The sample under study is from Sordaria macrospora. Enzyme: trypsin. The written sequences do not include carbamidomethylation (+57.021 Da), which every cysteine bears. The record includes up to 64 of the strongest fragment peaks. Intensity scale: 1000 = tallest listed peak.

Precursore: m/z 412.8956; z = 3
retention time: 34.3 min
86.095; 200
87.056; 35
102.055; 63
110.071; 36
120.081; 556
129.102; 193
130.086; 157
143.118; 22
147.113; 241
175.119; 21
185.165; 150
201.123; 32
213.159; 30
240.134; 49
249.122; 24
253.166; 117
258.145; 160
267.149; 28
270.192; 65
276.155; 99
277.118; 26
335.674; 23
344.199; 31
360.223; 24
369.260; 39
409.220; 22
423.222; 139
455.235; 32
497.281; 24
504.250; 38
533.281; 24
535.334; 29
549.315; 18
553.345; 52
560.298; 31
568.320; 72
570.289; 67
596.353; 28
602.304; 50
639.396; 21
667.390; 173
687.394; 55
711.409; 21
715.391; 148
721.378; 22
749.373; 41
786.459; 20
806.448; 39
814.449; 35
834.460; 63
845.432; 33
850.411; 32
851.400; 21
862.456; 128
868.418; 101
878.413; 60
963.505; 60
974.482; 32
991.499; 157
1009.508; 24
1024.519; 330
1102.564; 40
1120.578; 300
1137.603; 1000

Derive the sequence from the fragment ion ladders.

Precursor at m/z 412.8956 and 3+, hence neutral mass 1235.665 Da.

Here is the y series, read from the C-terminus and starting from water plus a proton (19.018):
y1 147.113: +128.095 = K
y2 276.155: +129.042 = E
y3 423.222: +147.067 = F
y4 570.289: +147.067 = F
y? 868.418: +298.129 = a gap (residues unknown)
y? 1024.519: +156.101 = R
y? 1137.603: +113.084 = L/I
Beyond the last y ion, up to the whole peptide (MH+): 99.07 = V

The b ions, taken from the N-terminus, build up from a proton (1.007):
b2 213.159: +212.152 = maybe L/I + V; order not shown
b3 369.260: +156.101 = R
b5 553.345: +184.085 = maybe P + S; order not shown
b6 667.390: +114.045 = N
b7 814.449: +147.059 = F
Last b ion to whole peptide (MH+, less water): 404.21 = a gap (residues unknown)

Combined: VLR{184.085}NFFEK. These steps give only the mass of each gap. Each L may be isoleucine.

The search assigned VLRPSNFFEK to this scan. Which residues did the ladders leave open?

PS weighs 184.085, for the gap of 184.085.
The whole peptide comes to 1235.666 Da, against 1235.665 measured.

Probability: 99%
Peak annotations: 86.095 (imm L/I); 87.056 (imm N); 102.055 (imm E); 120.081 (imm F); 129.102 (y1-H2O); 130.086 (y1-NH3); 147.113 (y1); 185.165 (a2); 213.159 (b2); 249.122 (int(FE-CO)); 258.145 (y2-H2O); 270.192 (int(LR)); 276.155 (y2); 277.118 (int(FE)); 369.260 (b3); 423.222 (y3); 455.235 (int(RPSN)); 504.250 (y8-NH3²⁺); 535.334 (b5-H2O); 553.345 (b5); 560.298 (y9-H2O²⁺); 570.289 (y4); 639.396 (a6); 667.390 (b6); 786.459 (a7); 814.449 (b7); 850.411 (y7-H2O); 851.400 (y7-NH3); 868.418 (y7); 1024.519 (y8); 1120.578 (y9-NH3); 1137.603 (y9)